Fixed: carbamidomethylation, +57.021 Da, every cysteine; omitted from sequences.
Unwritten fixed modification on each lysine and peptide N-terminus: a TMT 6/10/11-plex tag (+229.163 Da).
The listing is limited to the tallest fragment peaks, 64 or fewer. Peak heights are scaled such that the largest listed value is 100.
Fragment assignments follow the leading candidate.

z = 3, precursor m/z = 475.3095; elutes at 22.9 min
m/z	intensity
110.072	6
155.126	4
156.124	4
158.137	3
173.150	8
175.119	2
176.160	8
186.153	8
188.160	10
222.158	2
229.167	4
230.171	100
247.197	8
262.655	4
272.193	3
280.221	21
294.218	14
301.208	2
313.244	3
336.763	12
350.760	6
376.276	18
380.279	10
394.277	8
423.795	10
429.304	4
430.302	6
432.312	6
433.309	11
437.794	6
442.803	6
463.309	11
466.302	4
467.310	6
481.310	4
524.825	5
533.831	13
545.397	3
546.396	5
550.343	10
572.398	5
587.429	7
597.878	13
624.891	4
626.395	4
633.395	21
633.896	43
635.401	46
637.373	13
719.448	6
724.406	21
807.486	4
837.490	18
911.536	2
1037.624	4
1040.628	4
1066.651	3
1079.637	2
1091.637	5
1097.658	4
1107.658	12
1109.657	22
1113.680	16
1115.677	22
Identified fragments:
cleaved tag: 230.171
b_1²⁺: 294.218
b_2²⁺: 350.760
y_1: 376.276
b_3²⁺: 394.277
b_4²⁺: 437.794
y_2: 463.309
b_5²⁺: 481.310
b_6²⁺: 524.825
y_3: 550.343
b_1: 587.429
y_4: 637.373
y_5: 724.406
y_6: 837.490
Proposed peptide: KLSSSSK
Estimated confidence: confident
Mass error: +3.7 ppm
Matched intensity: 36%
Bonds covered: 6 of 6
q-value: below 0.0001
Taxon: Mus musculus
Order taken from the database: none

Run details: Sample: Mus musculus. Proteomics of mouse muscle with chronic mTORC1 stimulation through muscle-specific Tsc1 deletion, with or without PKB/Akt stimulation, compared with controls. The study tests how mTORC1 drives ubiquitin-proteasome system stimulation and muscle atrophy. Sample conditions: material: skeletal muscle. Proteolysis: trypsin. Source instrument: Q Exactive HF.